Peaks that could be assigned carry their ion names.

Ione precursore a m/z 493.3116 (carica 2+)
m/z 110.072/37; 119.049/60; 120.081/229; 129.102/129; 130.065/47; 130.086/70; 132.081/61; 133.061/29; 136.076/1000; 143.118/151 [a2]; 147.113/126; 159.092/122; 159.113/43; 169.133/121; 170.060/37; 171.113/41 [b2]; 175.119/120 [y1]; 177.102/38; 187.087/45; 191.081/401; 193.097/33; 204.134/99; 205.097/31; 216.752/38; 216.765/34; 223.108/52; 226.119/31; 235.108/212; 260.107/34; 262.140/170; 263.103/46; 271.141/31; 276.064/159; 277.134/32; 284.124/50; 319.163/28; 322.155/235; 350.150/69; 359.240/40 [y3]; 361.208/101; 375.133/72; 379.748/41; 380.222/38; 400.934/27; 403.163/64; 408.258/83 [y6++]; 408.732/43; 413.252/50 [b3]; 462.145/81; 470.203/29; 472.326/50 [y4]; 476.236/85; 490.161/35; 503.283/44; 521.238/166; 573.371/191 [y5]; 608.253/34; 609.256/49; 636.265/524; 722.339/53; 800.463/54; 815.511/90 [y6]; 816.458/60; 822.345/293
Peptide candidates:
1. GIK(gg)TLALR (0.90)
Formula: C43H80N14O12
Theoretical neutral mass: 984.6080 Da
Precursor error: +0.6 ppm
Bonds covered: 5 of 7
Taxon: Phaffia rhodozyma
Neutral mass: 984.609 Da
Probably co-isolated: YWDC(cam)VDK, 2+, precursor 493.21. Ions: y1 147.113, y2 262.140, b2 350.150, y3 361.208, y4 521.238, y5 636.265, y6 822.345

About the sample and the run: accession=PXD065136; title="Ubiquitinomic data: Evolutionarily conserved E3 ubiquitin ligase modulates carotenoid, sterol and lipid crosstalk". Taxon: Phaffia rhodozyma. Sample details: strain: CBS 6938; material: cells; time: 12 h culture; extract: K-ε-GG ubiquitin remnant peptide enrichment. Digestion was done with trypsin. The peptide ions were fragmented by HCD; the mass spectrometer was Q Exactive HF-X.